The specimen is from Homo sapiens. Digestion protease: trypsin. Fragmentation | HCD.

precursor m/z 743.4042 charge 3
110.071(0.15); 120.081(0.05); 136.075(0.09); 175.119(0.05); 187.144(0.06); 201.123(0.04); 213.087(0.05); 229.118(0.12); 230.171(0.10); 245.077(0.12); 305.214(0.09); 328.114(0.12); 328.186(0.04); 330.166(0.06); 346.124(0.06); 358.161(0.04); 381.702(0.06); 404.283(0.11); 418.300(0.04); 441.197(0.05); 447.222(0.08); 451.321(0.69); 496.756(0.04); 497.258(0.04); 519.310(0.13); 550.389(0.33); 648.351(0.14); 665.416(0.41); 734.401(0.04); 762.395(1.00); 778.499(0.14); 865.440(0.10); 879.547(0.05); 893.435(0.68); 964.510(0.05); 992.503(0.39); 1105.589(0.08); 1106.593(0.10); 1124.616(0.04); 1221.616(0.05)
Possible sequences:
1. [TMTpro]-VDENMVIDETLDVK[TMTpro] (confidence 0.99)
Modifications: a TMTpro tag on the N-terminus and a TMTpro tag on K14
Elemental formula: C84[13C]14H164N18[15N]4O33S
Theoretical neutral mass: 2227.1903 Da
Error: +0.2 ppm
Intensity explained: 84%
Bond coverage: 12 of 13
Protein match: Amyloid beta precursor like protein 2 (APLP2, Q06481)
Position in protein: 649-662
Protein's organism: Homo sapiens
Measured neutral mass: 2227.191 Da
Order not shown by the fragments: D8-E9
Labelled peaks: 762.395 (b4), 451.321 (y1), 893.435 (b5), 665.416 (y3), 992.503 (b6), 550.389 (y2), 778.499 (y4), 648.351 (b3), 519.310 (b2), 229.118 (int(ID)), 328.114 (int(DET-H2O)), 245.077 (int(DE)), 404.283 (b1), 865.440 (a5), 1106.593 (y7-NH3), 305.214 (intact tag), 1105.589 (b7), 346.124 (int(DET)), 330.166 (int(TLD)), 879.547 (y5), 964.510 (a6), 734.401 (a4), 201.123 (int(ID-CO)), 328.186 (int(VID)), 358.161 (int(IDE))